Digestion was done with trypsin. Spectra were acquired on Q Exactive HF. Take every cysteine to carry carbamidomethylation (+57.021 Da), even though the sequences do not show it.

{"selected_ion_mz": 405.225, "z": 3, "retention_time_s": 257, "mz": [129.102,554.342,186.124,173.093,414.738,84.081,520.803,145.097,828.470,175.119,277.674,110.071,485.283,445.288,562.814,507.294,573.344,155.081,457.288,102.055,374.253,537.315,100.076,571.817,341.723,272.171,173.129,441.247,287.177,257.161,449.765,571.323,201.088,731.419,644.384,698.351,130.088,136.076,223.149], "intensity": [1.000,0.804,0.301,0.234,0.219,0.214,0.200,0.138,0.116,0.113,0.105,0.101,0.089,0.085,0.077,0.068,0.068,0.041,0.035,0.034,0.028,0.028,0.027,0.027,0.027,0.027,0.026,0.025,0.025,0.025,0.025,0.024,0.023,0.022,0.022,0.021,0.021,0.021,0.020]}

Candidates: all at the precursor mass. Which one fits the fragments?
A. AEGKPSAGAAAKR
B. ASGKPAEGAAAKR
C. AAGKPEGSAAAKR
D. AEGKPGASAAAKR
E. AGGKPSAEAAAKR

The answer is AEGKPSAGAAAKR, option A. In terms of matched b and y ions, the counts are 14 for A, 9 for B, 6 for C, 11 for D and 6 for E.

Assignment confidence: confident
Explained peaks:
  84.081 imm K-NH3
  102.055 imm E
  173.093 a2
  175.119 y1
  201.088 b2
  223.149 y4(2+)
  287.177 y6(2+)
  374.253 y3
  414.738 y9(2+)
  445.288 y4
  507.294 y11(2+)
  562.814 y12-H2O(2+)
  571.817 y12(2+)
  573.344 y6
  644.384 y7
  698.351 b8
  731.419 y8
  828.470 y9